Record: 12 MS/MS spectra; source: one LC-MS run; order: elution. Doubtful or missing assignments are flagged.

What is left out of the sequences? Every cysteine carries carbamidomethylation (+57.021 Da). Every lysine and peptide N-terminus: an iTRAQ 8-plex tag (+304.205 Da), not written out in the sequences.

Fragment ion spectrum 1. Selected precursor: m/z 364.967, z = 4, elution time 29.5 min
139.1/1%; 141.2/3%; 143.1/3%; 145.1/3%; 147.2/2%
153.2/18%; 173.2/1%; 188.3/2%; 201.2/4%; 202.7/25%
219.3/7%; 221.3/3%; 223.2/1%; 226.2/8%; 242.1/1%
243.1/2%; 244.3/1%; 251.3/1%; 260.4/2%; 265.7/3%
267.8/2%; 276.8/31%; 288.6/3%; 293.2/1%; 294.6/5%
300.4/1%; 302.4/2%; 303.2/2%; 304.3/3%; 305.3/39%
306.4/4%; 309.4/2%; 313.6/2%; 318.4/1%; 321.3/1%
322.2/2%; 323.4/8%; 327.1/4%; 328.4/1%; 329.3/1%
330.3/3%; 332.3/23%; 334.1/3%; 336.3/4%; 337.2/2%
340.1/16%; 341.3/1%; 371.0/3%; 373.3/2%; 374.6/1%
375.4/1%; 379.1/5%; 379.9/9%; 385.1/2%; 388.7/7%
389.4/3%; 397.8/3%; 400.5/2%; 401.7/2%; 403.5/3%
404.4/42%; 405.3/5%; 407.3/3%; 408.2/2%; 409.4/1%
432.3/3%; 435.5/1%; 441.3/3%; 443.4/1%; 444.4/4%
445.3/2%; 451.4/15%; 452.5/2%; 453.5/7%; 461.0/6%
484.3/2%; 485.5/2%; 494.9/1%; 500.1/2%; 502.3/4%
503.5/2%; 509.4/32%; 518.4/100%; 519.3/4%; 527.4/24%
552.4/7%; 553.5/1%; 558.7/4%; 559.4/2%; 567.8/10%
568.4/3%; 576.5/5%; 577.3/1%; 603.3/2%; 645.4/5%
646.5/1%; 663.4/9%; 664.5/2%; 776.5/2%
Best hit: VN[+0.9840]GSLETK
Posterior probability: 95%
Monoisotopic mass: 1455.8394 Da
Matched intensity: 51%
Backbone bonds with an ion: 6 of 7
Protein match: Non-selective voltage-gated ion channel VDAC1 (Vdac1, Q9Z2L0)
Ion assignments:
- b1^2, 202.7
- y2^2, 276.8
- b4-H2O^2, 323.4
- b4^2, 332.3
- b5-H2O^2, 379.9
- b1, 404.4
- b1+i, 405.3
- y1, 451.4
- y1+i, 452.5
- y7-H2O^2, 518.4
- y7^2, 527.4
- y2, 552.4
- y2+i, 553.5
- b3, 576.5
- b3+i, 577.3
- b4-H2O, 645.4
- b4-H2O+i, 646.5
- b4, 663.4
- b4+i, 664.5
- b5, 776.5

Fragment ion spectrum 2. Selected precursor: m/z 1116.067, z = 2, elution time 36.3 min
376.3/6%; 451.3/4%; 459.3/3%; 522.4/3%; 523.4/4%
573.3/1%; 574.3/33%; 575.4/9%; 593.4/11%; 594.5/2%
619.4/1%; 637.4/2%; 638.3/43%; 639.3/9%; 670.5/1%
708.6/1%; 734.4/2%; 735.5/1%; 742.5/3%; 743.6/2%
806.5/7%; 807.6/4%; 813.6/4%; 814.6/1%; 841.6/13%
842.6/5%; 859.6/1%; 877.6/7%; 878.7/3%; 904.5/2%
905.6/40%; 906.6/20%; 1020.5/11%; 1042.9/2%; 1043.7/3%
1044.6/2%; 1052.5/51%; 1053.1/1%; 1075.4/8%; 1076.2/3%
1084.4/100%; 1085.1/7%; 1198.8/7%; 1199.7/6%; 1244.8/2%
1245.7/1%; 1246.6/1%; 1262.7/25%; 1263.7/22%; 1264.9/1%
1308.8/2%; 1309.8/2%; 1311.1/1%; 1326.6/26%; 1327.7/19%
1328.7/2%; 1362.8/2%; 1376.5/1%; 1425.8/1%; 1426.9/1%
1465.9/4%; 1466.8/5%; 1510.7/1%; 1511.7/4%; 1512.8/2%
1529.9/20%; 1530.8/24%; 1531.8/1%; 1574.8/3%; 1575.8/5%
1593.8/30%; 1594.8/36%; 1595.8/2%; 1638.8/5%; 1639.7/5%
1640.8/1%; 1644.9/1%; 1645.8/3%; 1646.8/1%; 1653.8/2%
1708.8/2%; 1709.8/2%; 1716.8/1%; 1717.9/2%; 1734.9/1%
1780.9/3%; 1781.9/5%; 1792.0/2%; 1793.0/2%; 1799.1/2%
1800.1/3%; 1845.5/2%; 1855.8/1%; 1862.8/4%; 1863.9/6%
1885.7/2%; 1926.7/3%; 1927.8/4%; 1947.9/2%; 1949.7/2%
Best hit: AM[+15.9949]DPAVPNM[+31.9898]MIDAAK
Posterior probability: 50%
Other candidates: AM[+15.9949]DPAVPNMM[+31.9898]IDAAK, 40%
The site of the modification is ambiguous.
Ion assignments for the first candidate:
- b1, 376.3
- y1, 451.3
- y2, 522.4
- b2, 523.4
- y3, 593.4
- y3+i, 594.5
- b3, 638.3
- b3+i, 639.3
- b5, 806.5
- b5+i, 807.6
- a6, 877.6
- b6, 905.6
- b6+i, 906.6
- b9-NH3, 1262.7
- b9-NH3+i, 1263.7
- y9, 1326.6
- y9+i, 1327.7
- y12-H2O, 1575.8
- y12, 1593.8
- y12+i, 1594.8
- b12, 1638.8
- b12+i, 1639.7
- b14, 1780.9

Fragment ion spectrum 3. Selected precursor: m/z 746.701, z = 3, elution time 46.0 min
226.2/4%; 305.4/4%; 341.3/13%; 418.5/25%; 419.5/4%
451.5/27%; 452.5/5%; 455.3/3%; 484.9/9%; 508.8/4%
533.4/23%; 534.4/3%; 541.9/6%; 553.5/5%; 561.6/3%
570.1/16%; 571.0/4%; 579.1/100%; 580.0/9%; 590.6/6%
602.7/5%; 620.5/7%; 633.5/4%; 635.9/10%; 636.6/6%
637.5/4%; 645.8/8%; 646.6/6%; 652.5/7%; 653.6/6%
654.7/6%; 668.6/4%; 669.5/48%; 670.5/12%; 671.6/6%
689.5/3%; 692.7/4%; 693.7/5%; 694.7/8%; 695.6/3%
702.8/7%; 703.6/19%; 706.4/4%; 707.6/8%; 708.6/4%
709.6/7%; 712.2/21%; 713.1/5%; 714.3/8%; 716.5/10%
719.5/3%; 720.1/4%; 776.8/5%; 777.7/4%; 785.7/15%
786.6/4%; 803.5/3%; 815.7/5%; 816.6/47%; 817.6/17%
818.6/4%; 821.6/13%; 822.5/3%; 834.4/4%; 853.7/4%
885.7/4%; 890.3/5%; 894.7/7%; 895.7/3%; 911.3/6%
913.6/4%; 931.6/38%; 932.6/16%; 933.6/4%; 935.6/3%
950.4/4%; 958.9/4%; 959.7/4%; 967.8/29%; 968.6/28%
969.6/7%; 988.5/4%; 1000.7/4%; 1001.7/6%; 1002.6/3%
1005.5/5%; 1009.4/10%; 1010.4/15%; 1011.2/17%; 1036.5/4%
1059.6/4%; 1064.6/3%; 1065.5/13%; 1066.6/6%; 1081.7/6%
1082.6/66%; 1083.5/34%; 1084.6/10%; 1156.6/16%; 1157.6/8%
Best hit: IDSSNM[+15.9949]NPQDFW[+31.9898]K
Posterior probability: 90%
Monoisotopic mass: 2237.0884 Da
Matched intensity: 57%
Backbone bonds with an ion: 12 of 12
Protein match: Phosphoinositide phospholipase C (Plcl2, F1M324)
Ion assignments:
- b1, 418.5
- b1+i, 419.5
- y1, 451.5
- y1+i, 452.5
- b6^2, 484.9
- b7^2, 541.9
- y6-H2O^2, 570.1
- y6^2, 579.1
- b3, 620.5
- y7^2, 635.9
- y2-NH3, 652.5
- y2, 669.5
- y2+i, 670.5
- b4-H2O, 689.5
- b4, 707.6
- b4+i, 708.6
- b10^2, 712.2
- b11^2, 785.7
- y3, 816.6
- y3+i, 817.6
- b5, 821.6
- b5+i, 822.5
- y11^2, 853.7
- y4-H2O, 913.6
- y4, 931.6
- y4+i, 932.6
- y5, 1059.6
- b7-H2O, 1064.6
- b7, 1082.6
- b7+i, 1083.5
- y6, 1156.6
- y6+i, 1157.6

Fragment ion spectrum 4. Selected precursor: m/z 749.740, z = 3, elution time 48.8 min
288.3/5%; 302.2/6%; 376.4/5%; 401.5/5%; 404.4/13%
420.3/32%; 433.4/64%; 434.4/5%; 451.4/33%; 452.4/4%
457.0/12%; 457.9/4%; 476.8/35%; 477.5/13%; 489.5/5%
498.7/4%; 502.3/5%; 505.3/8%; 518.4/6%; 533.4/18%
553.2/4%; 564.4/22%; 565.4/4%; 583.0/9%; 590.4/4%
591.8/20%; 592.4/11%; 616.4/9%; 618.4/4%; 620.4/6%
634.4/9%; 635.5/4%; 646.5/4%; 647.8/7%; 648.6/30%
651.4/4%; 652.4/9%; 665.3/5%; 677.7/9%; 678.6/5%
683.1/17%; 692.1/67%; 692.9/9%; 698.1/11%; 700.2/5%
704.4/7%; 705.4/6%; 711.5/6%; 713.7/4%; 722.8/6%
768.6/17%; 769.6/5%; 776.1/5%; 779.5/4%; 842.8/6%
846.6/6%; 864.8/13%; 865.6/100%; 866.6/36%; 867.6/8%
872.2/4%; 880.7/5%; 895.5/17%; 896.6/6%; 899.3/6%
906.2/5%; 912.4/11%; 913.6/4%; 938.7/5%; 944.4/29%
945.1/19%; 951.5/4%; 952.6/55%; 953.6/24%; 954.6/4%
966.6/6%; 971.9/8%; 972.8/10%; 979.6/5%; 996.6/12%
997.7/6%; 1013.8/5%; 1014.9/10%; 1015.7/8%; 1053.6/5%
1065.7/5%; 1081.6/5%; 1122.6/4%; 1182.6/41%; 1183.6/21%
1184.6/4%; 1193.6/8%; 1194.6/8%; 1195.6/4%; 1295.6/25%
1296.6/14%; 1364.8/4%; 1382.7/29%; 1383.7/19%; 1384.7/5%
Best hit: VTN[+0.9840]GAFTGEISPGM[+15.9949]IK
Posterior probability: 95%
Monoisotopic mass: 2246.2078 Da
Matched intensity: 65%
Backbone bonds with an ion: 13 of 15
Ion assignments:
- a1, 376.4
- b1, 404.4
- y5^2 or y1-H2O, 433.4
- y1, 451.4
- y1+i, 452.4
- y6^2, 476.8
- b2, 505.3
- y7^2, 533.4
- y2, 564.4
- y2+i, 565.4
- b9-H2O^2, 583.0
- b9^2, 591.8
- a3, 592.4
- b3, 620.4
- b10^2, 648.6
- b11-H2O^2, 683.1
- b11^2, 692.1
- y3, 711.5
- y4, 768.6
- y4+i, 769.6
- y5, 865.6
- y5+i, 866.6
- y14^2, 872.2
- b6, 895.5
- b6+i, 896.6
- y6, 952.6
- y6+i, 953.6
- b7, 996.6
- b7+i, 997.7
- b8, 1053.6
- y7, 1065.7
- b9, 1182.6
- b9+i, 1183.6
- y8, 1194.6
- y8+i, 1195.6
- b10, 1295.6
- b10+i, 1296.6
- b11-H2O, 1364.8
- b11, 1382.7
- b11+i, 1383.7

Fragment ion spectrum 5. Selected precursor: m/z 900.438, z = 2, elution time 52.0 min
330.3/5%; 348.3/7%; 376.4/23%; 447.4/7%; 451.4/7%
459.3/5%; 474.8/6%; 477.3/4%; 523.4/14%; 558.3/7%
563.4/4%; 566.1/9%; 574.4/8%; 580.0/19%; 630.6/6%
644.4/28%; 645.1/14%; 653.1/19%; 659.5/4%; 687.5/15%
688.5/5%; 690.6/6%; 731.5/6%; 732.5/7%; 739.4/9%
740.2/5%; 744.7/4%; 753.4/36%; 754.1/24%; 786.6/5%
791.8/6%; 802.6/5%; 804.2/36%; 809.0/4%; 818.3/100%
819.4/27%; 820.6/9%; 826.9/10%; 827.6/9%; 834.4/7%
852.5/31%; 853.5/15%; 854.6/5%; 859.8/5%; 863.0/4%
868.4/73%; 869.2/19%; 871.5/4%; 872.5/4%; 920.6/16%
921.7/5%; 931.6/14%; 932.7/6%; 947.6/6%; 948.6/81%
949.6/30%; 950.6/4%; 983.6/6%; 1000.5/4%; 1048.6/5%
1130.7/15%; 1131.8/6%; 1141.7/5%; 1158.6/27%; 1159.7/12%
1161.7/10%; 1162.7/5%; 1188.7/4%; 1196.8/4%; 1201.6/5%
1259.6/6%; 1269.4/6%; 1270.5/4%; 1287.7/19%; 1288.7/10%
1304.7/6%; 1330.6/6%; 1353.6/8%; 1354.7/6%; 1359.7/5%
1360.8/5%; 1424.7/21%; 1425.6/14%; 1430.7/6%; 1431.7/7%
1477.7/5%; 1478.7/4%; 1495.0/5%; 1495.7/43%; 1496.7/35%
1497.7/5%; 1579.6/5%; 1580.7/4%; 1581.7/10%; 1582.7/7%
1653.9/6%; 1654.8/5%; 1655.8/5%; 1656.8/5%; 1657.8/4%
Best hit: AASREEPIEW[+31.9898]EF
Posterior probability: 90%
Monoisotopic mass: 1798.8680 Da
Matched intensity: 47%
Backbone bonds with an ion: 9 of 11
Ion assignments:
- a1, 348.3
- b1, 376.4
- b2, 447.4
- b7^2, 523.4
- b8^2, 580.0
- b9^2, 644.4
- b4, 690.6
- b10^2, 753.4
- b5-NH3, 802.6
- b11^2, 818.3
- y6-H2O, 834.4
- y6, 852.5
- y6+i, 853.5
- a6, 920.6
- b6-NH3, 931.6
- b6-NH3+i, 932.7
- b6, 948.6
- b6+i, 949.6
- a8, 1130.7
- b8-NH3, 1141.7
- b8, 1158.6
- b8+i, 1159.7
- b9, 1287.7
- b9+i, 1288.7
- y10, 1353.6
- y10+i, 1354.7
- y11, 1424.7
- y11+i, 1425.6

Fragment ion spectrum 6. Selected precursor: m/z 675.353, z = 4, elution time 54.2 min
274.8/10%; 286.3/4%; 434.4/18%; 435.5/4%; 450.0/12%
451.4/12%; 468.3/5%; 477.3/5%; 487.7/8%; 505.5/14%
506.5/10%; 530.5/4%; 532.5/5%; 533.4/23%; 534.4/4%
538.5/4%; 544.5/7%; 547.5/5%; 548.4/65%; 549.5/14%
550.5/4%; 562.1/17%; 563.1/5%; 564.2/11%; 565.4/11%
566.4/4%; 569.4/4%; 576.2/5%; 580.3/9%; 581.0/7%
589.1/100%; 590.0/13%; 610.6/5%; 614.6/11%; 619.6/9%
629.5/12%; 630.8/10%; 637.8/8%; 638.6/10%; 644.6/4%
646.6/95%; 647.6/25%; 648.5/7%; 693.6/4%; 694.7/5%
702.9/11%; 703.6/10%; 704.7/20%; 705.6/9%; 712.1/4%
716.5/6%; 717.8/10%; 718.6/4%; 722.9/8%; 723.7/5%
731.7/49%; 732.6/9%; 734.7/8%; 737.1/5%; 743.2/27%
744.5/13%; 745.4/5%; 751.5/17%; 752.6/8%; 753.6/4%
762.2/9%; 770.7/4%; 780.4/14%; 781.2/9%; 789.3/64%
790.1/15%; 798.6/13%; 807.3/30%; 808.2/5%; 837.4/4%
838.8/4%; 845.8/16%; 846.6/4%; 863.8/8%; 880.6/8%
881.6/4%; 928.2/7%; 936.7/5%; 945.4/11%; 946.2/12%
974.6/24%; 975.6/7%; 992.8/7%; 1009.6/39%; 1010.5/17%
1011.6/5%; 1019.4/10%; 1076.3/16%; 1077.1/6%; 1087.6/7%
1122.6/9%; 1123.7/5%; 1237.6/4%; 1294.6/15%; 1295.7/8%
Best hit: unidentified

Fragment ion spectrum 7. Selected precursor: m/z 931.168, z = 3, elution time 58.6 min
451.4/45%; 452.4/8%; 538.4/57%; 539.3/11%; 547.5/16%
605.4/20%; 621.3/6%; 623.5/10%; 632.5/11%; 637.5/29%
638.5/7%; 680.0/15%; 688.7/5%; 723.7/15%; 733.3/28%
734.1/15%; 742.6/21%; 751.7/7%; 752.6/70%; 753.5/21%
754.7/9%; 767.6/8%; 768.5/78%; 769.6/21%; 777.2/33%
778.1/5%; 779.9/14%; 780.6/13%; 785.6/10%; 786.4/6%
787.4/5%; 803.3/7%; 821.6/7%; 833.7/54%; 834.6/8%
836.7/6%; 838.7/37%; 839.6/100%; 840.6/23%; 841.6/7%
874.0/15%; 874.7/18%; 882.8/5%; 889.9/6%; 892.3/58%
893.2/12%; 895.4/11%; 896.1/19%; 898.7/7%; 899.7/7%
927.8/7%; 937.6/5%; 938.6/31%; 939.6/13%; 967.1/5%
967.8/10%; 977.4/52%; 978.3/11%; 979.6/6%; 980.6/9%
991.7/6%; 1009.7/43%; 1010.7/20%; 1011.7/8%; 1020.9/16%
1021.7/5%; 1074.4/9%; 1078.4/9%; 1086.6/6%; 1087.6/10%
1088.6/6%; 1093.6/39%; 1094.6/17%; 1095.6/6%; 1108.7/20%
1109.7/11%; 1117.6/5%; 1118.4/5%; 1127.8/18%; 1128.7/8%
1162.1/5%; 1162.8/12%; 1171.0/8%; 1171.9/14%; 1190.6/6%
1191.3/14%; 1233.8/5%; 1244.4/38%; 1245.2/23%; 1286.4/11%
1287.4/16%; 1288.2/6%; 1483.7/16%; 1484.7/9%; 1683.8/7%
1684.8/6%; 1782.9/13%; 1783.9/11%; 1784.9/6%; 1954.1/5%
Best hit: GGSVYP[+15.9949]DICTISLVAVSDVSK
Posterior probability: 55%
Other candidates: anything else, 45%
Ion assignments:
- y1, 451.4
- y1+i, 452.4
- y2, 538.4
- y2+i, 539.3
- b4, 605.4
- y3, 637.5
- y3+i, 638.5
- b11^2, 742.6
- y4, 752.6
- y4+i, 753.5
- b5, 768.5
- b5+i, 769.6
- b12-H2O^2, 777.2
- y5-H2O, 821.6
- b13-H2O^2, 833.7
- y5, 839.6
- y5+i, 840.6
- b14^2, 892.3
- y14^2, 898.7
- b15^2, 927.8
- y6, 938.6
- y6+i, 939.6
- b16^2, 977.4
- y7-H2O, 991.7
- y7, 1009.7
- y7+i, 1010.7
- b17^2, 1020.9
- b18^2, 1078.4
- y17^2, 1093.6
- y8, 1108.7
- b19^2, 1127.8
- b20-H2O^2, 1162.1
- b11, 1483.7
- b11+i, 1484.7
- b14, 1782.9
- b14+i, 1783.9

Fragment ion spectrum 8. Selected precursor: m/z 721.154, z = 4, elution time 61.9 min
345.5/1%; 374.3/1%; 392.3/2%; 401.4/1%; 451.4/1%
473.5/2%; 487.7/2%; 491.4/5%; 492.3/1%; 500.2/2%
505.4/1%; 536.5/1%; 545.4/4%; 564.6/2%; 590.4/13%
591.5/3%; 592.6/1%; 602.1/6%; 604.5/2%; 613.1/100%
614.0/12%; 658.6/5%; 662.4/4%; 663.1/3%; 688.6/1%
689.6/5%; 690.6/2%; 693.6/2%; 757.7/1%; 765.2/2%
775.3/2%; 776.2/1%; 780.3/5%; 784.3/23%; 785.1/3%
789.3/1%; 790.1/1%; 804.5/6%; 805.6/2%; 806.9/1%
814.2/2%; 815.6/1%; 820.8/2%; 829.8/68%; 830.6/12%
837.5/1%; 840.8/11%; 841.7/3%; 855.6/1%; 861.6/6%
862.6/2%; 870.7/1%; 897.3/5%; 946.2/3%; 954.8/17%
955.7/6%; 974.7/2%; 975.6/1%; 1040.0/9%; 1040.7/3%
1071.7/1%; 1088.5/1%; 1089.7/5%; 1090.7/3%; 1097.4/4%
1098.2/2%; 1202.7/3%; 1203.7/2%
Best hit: SVVVN[+0.9840]GIDLLENVPPRTENELLR
Posterior probability: 98%
Monoisotopic mass: 2880.5863 Da
Matched intensity: 73%
Backbone bonds with an ion: 11 of 22
Protein match: Coronin (Coro2b, F1LMV9)
Ion assignments:
- b2, 491.4
- b2+i, 492.3
- b3, 590.4
- b3+i, 591.5
- y10^2, 613.1
- y11^2, 662.4
- b4, 689.6
- b4+i, 690.6
- y13^2, 784.3
- b5, 804.5
- b5+i, 805.6
- b13^2, 829.8
- y14^2, 840.8
- b6, 861.6
- b6+i, 862.6
- y15^2, 897.3
- y16^2, 954.8
- b7, 974.7
- b7+i, 975.6
- y18^2, 1040.0
- b8, 1089.7
- b8+i, 1090.7
- y19^2, 1097.4
- b9, 1202.7
- b9+i, 1203.7

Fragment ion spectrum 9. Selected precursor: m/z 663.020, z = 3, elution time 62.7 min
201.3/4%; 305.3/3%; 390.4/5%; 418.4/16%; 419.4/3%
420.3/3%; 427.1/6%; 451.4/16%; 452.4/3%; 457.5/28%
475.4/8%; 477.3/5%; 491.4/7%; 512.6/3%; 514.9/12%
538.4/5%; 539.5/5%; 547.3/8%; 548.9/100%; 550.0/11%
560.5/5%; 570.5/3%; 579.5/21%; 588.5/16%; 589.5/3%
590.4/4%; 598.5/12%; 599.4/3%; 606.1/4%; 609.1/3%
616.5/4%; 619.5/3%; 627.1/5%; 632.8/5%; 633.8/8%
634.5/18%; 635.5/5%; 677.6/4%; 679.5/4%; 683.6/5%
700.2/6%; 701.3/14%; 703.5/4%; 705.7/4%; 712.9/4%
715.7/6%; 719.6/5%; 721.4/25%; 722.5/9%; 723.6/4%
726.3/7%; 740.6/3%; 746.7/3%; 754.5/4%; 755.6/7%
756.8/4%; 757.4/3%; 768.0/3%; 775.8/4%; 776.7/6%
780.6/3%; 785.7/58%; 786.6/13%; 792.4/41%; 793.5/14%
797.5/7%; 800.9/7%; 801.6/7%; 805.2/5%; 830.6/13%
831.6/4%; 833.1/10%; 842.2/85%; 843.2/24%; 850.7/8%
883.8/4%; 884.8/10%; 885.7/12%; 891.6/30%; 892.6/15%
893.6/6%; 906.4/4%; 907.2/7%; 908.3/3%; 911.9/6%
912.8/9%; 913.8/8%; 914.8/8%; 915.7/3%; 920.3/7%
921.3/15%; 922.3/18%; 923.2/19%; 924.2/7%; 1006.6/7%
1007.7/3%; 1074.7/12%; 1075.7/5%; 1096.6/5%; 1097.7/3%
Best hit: LGLIEEDVASSCVLR + a sodium ion in place of a proton (+21.982 Da) (site open)
Posterior probability: 90%
Protein match: Serine/arginine repetitive matrix 2 (Srrm2, A0A8I6A2Y2)
Ion assignments:
- b1, 418.4
- b1+i, 419.4
- b2, 475.4
- y4, 547.3
- b7^2, 548.9
- y10^2, 579.5
- b3, 588.5
- b8^2, 598.5
- b9^2, 633.8
- y5, 634.5
- y5+i, 635.5
- y6, 721.4
- y6+i, 722.5
- y14^2, 785.7
- y7, 792.4
- y7+i, 793.5
- b5, 830.6
- b5+i, 831.6
- b13^2, 850.7
- y8, 891.6
- y8+i, 892.6
- y9, 1006.6
- y9+i, 1007.7
- b7, 1096.6
- b7+i, 1097.7

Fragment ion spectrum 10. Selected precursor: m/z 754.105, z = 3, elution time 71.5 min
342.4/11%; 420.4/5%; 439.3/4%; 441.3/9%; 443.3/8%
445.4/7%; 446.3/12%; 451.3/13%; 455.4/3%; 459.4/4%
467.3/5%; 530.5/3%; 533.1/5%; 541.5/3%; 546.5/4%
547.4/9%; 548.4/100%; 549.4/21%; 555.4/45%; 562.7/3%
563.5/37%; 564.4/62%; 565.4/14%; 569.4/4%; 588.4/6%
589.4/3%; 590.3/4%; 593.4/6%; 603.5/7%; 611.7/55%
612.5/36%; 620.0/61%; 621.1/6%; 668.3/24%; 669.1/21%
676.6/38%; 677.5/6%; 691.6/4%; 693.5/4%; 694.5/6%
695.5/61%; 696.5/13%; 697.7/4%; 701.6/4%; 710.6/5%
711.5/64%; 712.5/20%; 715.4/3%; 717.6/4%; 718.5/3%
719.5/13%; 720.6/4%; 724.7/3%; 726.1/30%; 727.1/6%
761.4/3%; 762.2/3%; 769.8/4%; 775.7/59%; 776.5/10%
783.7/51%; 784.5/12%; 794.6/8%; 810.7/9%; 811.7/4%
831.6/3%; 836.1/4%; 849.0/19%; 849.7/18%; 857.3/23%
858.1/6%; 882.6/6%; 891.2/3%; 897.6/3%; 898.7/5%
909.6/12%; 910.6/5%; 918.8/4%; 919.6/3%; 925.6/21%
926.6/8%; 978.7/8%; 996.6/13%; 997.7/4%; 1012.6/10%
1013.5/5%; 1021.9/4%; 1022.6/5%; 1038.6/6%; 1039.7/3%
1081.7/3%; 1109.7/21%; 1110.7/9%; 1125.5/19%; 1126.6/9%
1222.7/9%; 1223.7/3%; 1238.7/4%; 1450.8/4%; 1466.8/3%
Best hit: DLSVYNLLLDVFP[+15.9949]K
Posterior probability: 75%
Other candidates: anything else, 25%
Ion assignments:
- b1, 420.4
- y1, 451.3
- y2-NH3, 547.4
- b7^2, 555.4
- y2, 564.4
- y2+i, 565.4
- b8^2, 611.7
- b9^2, 668.3
- y3-H2O, 693.5
- y3-NH3, 694.5
- y3, 711.5
- y3+i, 712.5
- b4, 719.5
- b4+i, 720.6
- b10^2, 726.1
- b11^2, 775.7
- y4, 810.7
- y4+i, 811.7
- b12^2, 849.0
- b5, 882.6
- y5, 925.6
- y5+i, 926.6
- b6, 996.6
- b6+i, 997.7
- y6, 1038.6
- y6+i, 1039.7
- b7, 1109.7
- b7+i, 1110.7
- b8, 1222.7
- b8+i, 1223.7
- b10, 1450.8

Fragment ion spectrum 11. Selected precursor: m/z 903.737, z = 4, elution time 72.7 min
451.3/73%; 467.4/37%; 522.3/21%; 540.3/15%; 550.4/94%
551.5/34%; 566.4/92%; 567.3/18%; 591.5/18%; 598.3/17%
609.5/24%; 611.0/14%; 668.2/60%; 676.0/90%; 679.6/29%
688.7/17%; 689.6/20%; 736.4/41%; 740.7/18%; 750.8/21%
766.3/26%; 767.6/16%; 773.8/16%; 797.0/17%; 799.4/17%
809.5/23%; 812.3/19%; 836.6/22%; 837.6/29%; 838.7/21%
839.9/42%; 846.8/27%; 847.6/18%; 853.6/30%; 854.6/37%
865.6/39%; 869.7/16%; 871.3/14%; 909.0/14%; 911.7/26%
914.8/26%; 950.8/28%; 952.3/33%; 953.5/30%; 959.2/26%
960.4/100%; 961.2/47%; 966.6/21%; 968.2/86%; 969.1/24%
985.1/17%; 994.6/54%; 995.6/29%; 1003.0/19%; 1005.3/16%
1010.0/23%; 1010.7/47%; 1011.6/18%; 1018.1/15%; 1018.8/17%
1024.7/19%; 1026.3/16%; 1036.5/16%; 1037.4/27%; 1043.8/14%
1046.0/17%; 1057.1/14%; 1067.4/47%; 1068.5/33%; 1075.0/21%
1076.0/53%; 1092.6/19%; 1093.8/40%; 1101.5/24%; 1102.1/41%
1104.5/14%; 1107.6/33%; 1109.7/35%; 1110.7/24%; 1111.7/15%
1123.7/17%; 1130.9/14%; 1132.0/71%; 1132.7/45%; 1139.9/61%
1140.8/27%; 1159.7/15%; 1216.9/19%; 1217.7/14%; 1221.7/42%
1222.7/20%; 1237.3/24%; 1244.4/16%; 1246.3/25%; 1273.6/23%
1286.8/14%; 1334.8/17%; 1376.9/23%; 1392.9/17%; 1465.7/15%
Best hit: unassigned

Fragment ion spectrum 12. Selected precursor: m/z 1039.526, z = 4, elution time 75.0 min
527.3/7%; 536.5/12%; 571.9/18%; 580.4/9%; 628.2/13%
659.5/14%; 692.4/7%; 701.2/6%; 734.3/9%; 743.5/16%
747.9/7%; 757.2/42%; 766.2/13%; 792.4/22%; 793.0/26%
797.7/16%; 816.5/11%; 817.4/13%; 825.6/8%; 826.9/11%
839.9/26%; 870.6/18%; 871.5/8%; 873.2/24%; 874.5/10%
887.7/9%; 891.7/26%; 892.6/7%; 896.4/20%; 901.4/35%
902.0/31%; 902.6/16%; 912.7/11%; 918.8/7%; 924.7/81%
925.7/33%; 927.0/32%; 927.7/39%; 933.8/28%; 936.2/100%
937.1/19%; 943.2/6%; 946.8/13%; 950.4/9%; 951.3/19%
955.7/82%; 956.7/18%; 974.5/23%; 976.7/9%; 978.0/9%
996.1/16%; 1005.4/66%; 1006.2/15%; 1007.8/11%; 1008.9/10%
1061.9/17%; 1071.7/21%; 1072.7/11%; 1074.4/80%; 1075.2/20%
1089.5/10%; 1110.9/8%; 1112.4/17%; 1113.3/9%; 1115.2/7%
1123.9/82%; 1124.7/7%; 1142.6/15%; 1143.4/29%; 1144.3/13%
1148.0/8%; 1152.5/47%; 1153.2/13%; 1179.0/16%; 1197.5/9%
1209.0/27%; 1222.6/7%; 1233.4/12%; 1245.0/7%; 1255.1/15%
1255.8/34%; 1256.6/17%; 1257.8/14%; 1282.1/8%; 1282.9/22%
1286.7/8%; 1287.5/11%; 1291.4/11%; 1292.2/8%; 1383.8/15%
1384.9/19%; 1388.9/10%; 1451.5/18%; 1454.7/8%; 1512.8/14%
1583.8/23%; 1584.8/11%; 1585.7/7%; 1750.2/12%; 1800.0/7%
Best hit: unknown

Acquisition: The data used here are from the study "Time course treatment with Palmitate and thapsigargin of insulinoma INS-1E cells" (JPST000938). The sample originates from Rattus rattus. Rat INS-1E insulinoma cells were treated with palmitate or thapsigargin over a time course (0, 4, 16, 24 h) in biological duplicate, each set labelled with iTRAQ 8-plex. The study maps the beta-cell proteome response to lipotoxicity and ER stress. Experimental condition: material: INS-1E insulinoma cells; strain: INS-1E. Proteolysis was carried out with trypsin. The instrument in this experiment was LTQ Orbitrap Velos; ions were fragmented by CID. Fragment masses are of low resolution, good to about 0.5 m/z.